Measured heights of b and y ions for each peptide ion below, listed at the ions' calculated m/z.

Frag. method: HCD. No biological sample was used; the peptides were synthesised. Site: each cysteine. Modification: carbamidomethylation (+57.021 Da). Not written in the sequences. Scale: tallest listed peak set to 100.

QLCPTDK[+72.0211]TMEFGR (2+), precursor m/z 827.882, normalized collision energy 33
175.119 <100> (y(1))
232.140 <25> (y(2))
242.150 <29> (b(2))
379.209 <21> (y(3))
508.251 <15> (y(4))
740.340 <14> (y(6))
1253.583 <21> (y(10))

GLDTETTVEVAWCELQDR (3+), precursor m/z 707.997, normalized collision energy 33
171.113 <23> (b(2))
175.119 <50> (y(1))
286.140 <12> (b(3))
290.146 <16> (y(2))
387.187 <14> (b(4))
418.204 <24> (y(3))
531.289 <34> (y(4))
660.331 <53> (y(5))
820.362 <100> (y(6))
1006.441 <85> (y(7))
1077.478 <53> (y(8))
1176.547 <11> (y(9))

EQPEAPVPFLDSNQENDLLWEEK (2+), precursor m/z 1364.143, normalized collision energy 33
147.113 <17> (y(1))
258.108 <70> (b(2))
276.155 <38> (y(2))
405.198 <26> (y(3))
484.204 <22> (b(4))
555.241 <45> (b(5))
591.277 <100> (y(4))
704.361 <38> (y(5))
817.445 <25> (y(6))
988.965 <45> (y(16)^2)
1175.558 <27> (y(9))
1504.691 <31> (y(12))
1619.718 <32> (y(13))
1732.802 <23> (y(14))
1976.924 <46> (y(16))

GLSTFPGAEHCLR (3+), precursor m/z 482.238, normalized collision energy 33
171.113 <15> (b(2))
175.119 <14> (y(1))
258.145 <3> (b(3))
288.203 <4> (y(2))
293.150 <5> (y(4)^2)
357.671 <1> (y(5)^2)
359.193 <1> (b(4))
393.190 <4> (y(6)^2)
421.701 <15> (y(7)^2)
448.234 <10> (y(3))
470.227 <100> (y(8)^2)
543.761 <11> (y(9)^2)
585.293 <21> (y(4))
594.285 <1> (y(10)^2)
637.801 <1> (y(11)^2)
694.343 <1> (y(12)^2)
714.335 <10> (y(5))
785.372 <8> (y(6))
842.394 <31> (y(7))
939.447 <56> (y(8))
1086.515 <3> (y(9))

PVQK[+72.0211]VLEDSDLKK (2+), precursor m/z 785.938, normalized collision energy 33
147.113 <33> (y(1))
197.128 <37> (b(2))
275.208 <34> (y(2))
325.187 <79> (b(3))
388.292 <23> (y(3))
503.319 <9> (y(4))
525.303 <71> (b(4))
590.351 <51> (y(5))
623.848 <8> (y(10)^2)
624.372 <44> (b(5))
687.877 <30> (y(11)^2)
705.378 <32> (y(6))
737.456 <8> (b(6))
834.420 <47> (y(7))
947.504 <100> (y(8))
981.525 <11> (b(8))
1046.573 <88> (y(9))
1183.584 <17> (b(10))
1246.689 <67> (y(10))
1374.747 <48> (y(11))
1473.816 <10> (y(12))

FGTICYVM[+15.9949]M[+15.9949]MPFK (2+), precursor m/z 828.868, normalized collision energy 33
147.113 <91> (y(1))
205.097 <65> (b(2))
294.181 <45> (y(2))
306.145 <100> (b(3))
391.234 <99> (y(3))
816.345 <32> (y(6))
915.414 <27> (y(7))
1078.477 <31> (y(8))

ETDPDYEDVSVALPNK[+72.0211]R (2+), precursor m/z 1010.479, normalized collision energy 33
175.119 <68> (y(1))
375.235 <13> (y(2))
586.331 <100> (y(4))
699.415 <32> (y(5))
770.452 <57> (y(6))
869.520 <20> (y(7))
895.434 <13> (y(15)^2)
956.552 <86> (y(8))
1055.621 <22> (y(9))
1170.648 <48> (y(10))
1299.690 <33> (y(11))